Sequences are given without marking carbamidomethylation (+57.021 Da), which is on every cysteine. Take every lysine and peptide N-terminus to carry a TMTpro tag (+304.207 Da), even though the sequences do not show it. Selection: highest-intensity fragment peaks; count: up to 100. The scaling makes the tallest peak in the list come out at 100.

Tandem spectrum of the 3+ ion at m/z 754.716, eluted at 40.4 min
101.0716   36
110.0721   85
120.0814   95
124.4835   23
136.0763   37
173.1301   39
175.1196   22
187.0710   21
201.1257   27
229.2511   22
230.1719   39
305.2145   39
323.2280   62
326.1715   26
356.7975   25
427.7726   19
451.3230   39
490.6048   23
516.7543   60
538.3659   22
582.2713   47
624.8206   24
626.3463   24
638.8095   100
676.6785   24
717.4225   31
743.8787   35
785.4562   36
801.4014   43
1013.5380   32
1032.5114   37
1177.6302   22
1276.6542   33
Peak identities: 1032.51: b7 | 516.75: b7^2+ | 582.27: b8^2+ | 638.81: b9^2+ | 743.88: b11^2+ | 801.40: b12^2+ | 326.17: internal PLD | 101.07: immonium Q | 110.07: immonium H | 305.21: whole tag
Possible sequences:
1. TEDSSAHMLPLDSQGASLV, 90%
Mods: only the fixed ones; Source protein: Protein phosphatase 1 regulatory subunit 1A (Ppp1r1a, Q9ERT9); Protein positions: 153-171; Observed mass: 2261.126 Da; Residues the ladder does not order: T1-H7, P10-L11, S13-V19

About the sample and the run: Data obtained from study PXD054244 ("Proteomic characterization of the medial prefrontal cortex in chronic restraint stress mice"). Organism(s): Mus musculus. The sample: material: medial prefrontal cortex. Cleaved with trypsin. Measured on Orbitrap Fusion Lumos.